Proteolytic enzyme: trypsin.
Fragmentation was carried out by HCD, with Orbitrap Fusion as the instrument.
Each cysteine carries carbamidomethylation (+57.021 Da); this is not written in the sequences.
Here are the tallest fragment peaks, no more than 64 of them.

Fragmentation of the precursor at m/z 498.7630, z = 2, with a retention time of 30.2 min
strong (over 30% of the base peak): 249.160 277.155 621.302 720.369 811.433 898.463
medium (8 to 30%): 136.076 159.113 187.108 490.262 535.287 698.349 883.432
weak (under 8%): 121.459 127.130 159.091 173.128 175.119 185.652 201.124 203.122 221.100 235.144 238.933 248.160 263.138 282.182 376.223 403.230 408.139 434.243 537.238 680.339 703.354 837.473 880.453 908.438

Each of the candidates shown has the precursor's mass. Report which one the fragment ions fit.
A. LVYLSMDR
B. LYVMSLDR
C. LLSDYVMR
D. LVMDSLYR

The answer is B. The counts of b and y ions that match are 4 for A, 8 for B, 2 for C and 2 for D.

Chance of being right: 0.99
Annotated peaks:
720.37,y(6)+
621.30,y(5)+
249.16,a(2)+
277.16,b(2)+
136.08,imm Y
883.43,y(7)+
490.26,y(4)+
175.12,y(1)+
376.22,b(3)+
403.23,y(3)+
173.13,int(SL-CO)
235.14,int(YV-CO)
263.14,int(YV)
201.12,int(SL)